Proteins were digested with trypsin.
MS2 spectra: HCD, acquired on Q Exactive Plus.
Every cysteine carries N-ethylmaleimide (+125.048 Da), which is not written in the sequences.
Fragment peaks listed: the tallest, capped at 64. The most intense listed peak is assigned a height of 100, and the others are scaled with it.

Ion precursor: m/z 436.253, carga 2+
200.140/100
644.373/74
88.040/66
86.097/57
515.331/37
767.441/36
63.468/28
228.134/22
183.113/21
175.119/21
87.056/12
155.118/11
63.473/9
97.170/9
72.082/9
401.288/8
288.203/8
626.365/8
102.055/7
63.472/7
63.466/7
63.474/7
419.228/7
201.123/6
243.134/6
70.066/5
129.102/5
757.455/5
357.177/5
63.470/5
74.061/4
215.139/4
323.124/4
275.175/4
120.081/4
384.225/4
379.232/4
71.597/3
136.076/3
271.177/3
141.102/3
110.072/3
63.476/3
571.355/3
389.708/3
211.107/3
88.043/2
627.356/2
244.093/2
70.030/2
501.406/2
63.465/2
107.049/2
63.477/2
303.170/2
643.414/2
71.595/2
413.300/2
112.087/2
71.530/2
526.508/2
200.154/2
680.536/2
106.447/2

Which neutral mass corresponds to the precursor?
The calculation (m/z − 1.00728) × 2 returns 870.491 Da.

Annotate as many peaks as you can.
y1 +R = 175.119, y2 +L = 288.203, y3 +L = 401.288, y4 +N = 515.331, y5 +E = 644.373, y6 +L = 757.455, y6^2+ = 379.232, b2 +NL = 228.134, b3 +E = 357.177, y2-NH3 = 271.177, y5-H2O = 626.365, b2-NH3 = 211.107, a1 = 87.056, a2 = 200.140, internal-LE-CO = 215.139, internal-LE = 243.134, internal-EN = 244.093, imm. L/I = 86.097, imm. E = 102.055, imm. R-NH3 = 112.087

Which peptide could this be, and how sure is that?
{"NLENLLR": "99%"}

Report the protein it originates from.
TEP1-F (Tep4, M9PDR0), residues 985 to 991; the same sequence is also encoded elsewhere (other genes: 1).